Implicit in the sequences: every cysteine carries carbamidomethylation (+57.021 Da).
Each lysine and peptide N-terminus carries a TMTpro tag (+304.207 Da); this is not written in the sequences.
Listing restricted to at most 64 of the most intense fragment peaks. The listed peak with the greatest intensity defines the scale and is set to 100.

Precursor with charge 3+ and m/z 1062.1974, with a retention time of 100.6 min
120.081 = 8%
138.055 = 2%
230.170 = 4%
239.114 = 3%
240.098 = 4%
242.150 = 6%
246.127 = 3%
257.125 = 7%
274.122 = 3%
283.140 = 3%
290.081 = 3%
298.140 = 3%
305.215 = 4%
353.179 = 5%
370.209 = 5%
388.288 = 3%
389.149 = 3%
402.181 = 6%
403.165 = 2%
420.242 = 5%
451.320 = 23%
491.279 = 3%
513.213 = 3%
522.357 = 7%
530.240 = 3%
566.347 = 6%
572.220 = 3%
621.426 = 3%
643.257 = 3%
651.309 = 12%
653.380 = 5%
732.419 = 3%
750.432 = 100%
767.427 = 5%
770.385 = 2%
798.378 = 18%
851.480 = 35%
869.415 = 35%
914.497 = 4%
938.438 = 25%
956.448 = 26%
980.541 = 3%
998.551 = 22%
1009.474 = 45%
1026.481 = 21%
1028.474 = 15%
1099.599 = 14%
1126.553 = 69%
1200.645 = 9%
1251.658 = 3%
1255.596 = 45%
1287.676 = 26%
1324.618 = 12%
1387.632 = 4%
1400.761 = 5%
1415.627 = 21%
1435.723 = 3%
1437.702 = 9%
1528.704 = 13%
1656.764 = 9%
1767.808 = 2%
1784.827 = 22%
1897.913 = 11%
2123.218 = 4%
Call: DACFASAVECLQQISTTFTPSDK (confident, 99%)
Chemical formula: C125[13C]14H220N30[15N]4O46S2 | Monoisotopic mass: 3183.5713 Da | Mass error: -0.3 ppm | Share of listed intensity explained: 85% | Bonds covered: 21 of 22 | Neutral mass: 3183.570 Da
Identified fragments:
mz,ion
120.081,imm(F)
242.150,int LQ
246.127,int CL-CO
257.125,int QQ
274.122,int CL
290.081,int EC
305.215,tag ion
370.209,int LQQ
389.149,int VEC
402.181,int CLQ
403.165,int ECL
420.242,b1
451.320,y1
491.279,b2
530.240,int CLQQ
566.347,y2
651.309,b3
653.380,y3
732.419,y4-H2O
750.432,y4
770.385,a4
798.378,b4
851.480,y5
869.415,b5
938.438,b6-H2O
956.448,b6
980.541,y6-H2O
998.551,y6
1009.474,b7-H2O
1099.599,y7
1126.553,b8
1200.645,y8
1255.596,b9
1287.676,y9
1387.632,a10
1400.761,y10
1415.627,b10
1528.704,b11
1656.764,b12
1767.808,b13-NH3
1784.827,b13
1897.913,b14

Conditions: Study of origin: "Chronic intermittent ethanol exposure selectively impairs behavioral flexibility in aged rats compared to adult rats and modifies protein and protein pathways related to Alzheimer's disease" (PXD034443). The origin of the sample is Rattus norvegicus. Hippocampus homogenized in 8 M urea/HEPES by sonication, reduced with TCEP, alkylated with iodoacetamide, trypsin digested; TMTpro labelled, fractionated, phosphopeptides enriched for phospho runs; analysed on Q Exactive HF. Conditions of this sample: material: hippocampus; time: young adult (8 weeks old at start); tmt mix: ethanol gavage and water gavage rats; fraction: 10. Proteins were subjected to digestion with trypsin. Note that the instrument was Q Exactive HF.